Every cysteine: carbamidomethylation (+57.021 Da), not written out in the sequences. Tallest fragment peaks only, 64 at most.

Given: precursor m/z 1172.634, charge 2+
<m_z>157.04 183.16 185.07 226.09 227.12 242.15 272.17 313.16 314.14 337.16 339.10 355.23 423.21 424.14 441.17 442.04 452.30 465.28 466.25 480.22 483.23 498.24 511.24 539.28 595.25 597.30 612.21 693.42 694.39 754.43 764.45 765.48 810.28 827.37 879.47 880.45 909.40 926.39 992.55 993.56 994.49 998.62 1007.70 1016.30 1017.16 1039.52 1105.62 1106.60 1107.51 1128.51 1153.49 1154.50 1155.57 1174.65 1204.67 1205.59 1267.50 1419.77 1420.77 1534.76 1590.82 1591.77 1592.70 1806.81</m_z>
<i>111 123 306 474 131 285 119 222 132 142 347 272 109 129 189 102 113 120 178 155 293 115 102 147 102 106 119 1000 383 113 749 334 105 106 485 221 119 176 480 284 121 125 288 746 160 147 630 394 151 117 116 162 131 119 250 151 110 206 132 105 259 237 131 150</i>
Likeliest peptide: LAEPQSQGNSQVLLDAPIQLSK[Label:13C(6)15N(2)]
Match confidence: 99%
Molecular formula: C95[13C]6H170N26[15N]2O35
Matched intensity: 63%
Backbone bonds with an ion: 14 of 21
Protein match: ATP-binding cassette sub-family F member 3 (ABCF3, Q9NUQ8)
Residues: 74-95
Protein's organism: Homo sapiens
Precursor neutral mass: 2343.253 Da
Peaks accounted for: y6 (693.42), y7 (764.45), y19++ (1016.30), y10 (1105.62), y8 (879.47), y9 (992.55), y10 isotope (1106.60), y6 isotope (694.39), y7 isotope (765.48), b2 (185.07), y4 (483.23), y2 (242.15), y9 isotope (993.56), y3 (355.23), y15 (1590.82), y11 (1204.67), y15 isotope (1591.77), y8 isotope (880.45), y13 (1419.77), y4-NH3 (466.25), y11 isotope (1205.59), b5 (539.28), y3-H2O (337.16), b3 (314.14), y13 isotope (1420.77), y4-H2O (465.28), b7 (754.43), a2 (157.04), a5 (511.24)

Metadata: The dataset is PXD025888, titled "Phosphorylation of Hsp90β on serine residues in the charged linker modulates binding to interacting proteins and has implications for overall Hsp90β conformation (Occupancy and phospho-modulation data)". Organism of origin: Homo sapiens. The instrument was Orbitrap Fusion. Fragment masses are of low resolution, good to about 0.5 m/z.